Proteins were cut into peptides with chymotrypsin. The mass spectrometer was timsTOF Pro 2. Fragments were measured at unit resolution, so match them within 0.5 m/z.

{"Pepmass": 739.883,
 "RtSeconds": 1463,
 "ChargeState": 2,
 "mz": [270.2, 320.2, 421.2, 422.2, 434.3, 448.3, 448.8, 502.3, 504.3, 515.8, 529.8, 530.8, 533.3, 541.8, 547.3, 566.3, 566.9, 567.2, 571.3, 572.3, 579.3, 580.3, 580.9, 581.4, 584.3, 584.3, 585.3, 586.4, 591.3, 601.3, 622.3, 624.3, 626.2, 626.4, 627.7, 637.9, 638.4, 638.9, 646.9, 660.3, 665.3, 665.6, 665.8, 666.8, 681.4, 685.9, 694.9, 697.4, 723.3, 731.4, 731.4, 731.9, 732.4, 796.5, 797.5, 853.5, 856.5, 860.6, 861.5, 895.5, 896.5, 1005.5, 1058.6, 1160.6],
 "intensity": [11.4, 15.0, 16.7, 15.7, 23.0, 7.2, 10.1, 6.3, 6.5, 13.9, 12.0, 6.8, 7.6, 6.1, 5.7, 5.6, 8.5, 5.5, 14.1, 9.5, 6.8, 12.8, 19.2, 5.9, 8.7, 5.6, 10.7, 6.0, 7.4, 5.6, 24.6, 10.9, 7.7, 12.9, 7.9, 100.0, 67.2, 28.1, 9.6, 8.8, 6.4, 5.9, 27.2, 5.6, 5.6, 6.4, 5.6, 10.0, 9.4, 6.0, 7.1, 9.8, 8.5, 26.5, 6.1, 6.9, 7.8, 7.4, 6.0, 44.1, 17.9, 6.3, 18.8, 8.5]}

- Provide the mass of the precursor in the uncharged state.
  Neutral mass: 1477.751 Da; formula: (m/z − 1.00728) × 2.

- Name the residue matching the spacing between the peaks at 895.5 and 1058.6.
  Subtraction gives 163.1, which matches the residue mass of tyrosine (Y) (163.1).

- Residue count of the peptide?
  It contains 12 residues.

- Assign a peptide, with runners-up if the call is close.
  - RIPKSDVVYTDW (firm, 99%)

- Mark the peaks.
  b2 = 270.2 | y2 = 320.2 | y3 = 421.2 | b9²⁺ = 529.8 | y4-H2O = 566.3 | b10²⁺ = 580.3 | y4 = 584.3 | b11²⁺ = 637.9 | y5-H2O = 665.3 | b6 = 697.4 | b7 = 796.5 | b7+i = 797.5 | b8 = 895.5 | b8+i = 896.5 | b9 = 1058.6

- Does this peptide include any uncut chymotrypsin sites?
  1, C-terminal to Y9.